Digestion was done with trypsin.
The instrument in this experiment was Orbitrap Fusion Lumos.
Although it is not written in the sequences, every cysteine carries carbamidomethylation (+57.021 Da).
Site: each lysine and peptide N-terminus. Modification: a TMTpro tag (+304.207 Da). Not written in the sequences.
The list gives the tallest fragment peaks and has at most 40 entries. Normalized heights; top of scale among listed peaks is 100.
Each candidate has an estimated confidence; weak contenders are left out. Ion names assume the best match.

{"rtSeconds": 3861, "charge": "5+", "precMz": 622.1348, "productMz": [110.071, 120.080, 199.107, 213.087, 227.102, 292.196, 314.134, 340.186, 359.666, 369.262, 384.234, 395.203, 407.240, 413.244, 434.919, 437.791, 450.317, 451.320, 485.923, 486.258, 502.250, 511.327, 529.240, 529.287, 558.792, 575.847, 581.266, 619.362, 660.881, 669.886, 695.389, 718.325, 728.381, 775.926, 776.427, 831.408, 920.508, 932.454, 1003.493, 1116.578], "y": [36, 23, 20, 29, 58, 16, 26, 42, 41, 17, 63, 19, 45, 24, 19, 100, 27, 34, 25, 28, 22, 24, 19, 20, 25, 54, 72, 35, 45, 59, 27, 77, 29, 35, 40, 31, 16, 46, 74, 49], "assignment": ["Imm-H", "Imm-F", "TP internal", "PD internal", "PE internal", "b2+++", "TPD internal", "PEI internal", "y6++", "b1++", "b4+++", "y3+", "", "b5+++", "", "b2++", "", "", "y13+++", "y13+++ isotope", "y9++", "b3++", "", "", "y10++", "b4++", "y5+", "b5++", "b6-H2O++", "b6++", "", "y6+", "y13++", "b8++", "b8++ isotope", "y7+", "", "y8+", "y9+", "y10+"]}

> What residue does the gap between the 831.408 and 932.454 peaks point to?
Measured gap 101.046 versus residue mass 101.048: a match to threonine (T).

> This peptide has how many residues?
The peptide is 22 residues long.

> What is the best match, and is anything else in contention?
  KHFESTPDTPEIIATIHGEGYR, high

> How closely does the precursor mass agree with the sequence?
Compared with the calculated m/z (622.1349), the error amounts to -0.1 ppm.

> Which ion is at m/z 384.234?
The ion b4+++ gives the peak at m/z 384.234; it corresponds to the first 4 residues (KHFE), charge 3+.

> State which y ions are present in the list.
y3, y5, y6, y7, y8, y9, y10 and y13.